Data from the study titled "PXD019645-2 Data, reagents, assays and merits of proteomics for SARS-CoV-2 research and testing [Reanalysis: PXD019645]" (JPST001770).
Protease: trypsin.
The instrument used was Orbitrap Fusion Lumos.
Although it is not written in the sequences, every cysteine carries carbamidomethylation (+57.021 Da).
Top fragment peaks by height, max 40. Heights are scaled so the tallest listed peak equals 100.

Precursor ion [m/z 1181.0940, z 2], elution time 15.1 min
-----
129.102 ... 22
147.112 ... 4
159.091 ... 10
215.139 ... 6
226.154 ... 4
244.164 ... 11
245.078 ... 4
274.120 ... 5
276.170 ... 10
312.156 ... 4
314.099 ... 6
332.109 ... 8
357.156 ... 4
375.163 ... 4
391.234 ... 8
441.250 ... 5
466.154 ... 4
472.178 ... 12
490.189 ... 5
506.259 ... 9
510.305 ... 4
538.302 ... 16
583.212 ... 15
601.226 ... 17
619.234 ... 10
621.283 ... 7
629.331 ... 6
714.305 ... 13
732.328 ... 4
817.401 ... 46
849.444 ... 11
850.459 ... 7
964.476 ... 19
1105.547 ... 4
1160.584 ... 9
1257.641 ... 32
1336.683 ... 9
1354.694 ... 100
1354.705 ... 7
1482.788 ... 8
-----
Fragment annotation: {"147.112": "y1 +K", "506.259": "y5", "621.283": "y6 +D", "817.401": "y8 +PV", "964.476": "y9 +F", "1160.584": "y11 +PV", "1257.641": "y12 +P", "629.331": "y12^2", "1354.705": "y13 +P", "1482.788": "y14 +K", "245.078": "b2 +ED", "332.109": "b3 +S", "619.234": "b5 +WT", "732.328": "b6 +L", "129.102": "y1-H2O", "1336.683": "y13-H2O", "314.099": "b3-H2O", "601.226": "b5-H2O", "714.305": "b6-H2O", "215.139": "internal TL", "226.154": "internal KP", "274.120": "internal SW", "276.170": "internal FK", "312.156": "internal PVD", "391.234": "internal PPPV", "441.250": "internal PPVF", "538.302": "internal PPPVF", "159.091": "immonium W"}
Top candidate: EDSWTLFKPPPVFPVDNSSAK [firm, 99%]
Calculated monoisotopic mass: 2360.1689 Da; Precursor error: +1.9 ppm; Backbone bonds with an ion: 13 of 20; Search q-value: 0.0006; Measured neutral mass: 2360.173 Da; Residues the ladder does not order: E1-D2, W4-T5, P11-V12, P14-V15, N17-A20